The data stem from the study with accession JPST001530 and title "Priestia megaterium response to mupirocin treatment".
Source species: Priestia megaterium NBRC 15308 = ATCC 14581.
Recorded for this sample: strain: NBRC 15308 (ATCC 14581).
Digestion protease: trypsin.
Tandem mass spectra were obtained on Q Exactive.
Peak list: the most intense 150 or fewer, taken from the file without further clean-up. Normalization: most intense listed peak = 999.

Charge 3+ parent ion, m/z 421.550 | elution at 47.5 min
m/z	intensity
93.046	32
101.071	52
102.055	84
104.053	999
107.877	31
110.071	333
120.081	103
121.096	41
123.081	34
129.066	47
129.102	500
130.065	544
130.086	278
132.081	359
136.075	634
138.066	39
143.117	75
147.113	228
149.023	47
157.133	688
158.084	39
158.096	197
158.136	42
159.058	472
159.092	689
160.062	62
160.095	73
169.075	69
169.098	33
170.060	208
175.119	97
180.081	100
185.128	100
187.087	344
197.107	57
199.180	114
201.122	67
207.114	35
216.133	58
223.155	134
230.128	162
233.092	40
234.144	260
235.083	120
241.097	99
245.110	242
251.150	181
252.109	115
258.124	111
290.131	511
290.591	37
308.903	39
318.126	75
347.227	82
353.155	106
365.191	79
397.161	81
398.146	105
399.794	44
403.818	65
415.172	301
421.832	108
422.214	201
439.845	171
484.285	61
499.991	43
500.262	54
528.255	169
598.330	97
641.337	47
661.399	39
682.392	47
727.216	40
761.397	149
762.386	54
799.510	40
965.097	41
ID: MWALYNHISK (0.95)
Mods: none | Formula: C59H87N15O14S | Explained intensity: 45% | Bond coverage: 7 of 9 | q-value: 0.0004 | Source protein: DUF2573 domain-containing protein (BG04_2000, A0A0B6AFC1) | Organism: Priestia megaterium | Observed mass: 1261.628 Da | Residues the ladder does not order: M1-W2, A3-L4
Peak assignments: M immonium 104.053, H immonium 110.071, y1-H2O 129.102, y1-NH3 130.086, Y immonium 136.075, y1 147.113, W immonium 159.092, W immonium M+1 160.095, y2-H2O 216.133, y2 234.144, a2 290.131, b2 318.126, y3 347.227, NHI internal 365.191, YNH internal 415.172, y4 484.285, LYNH internal 528.255, y5 598.330, y6 761.397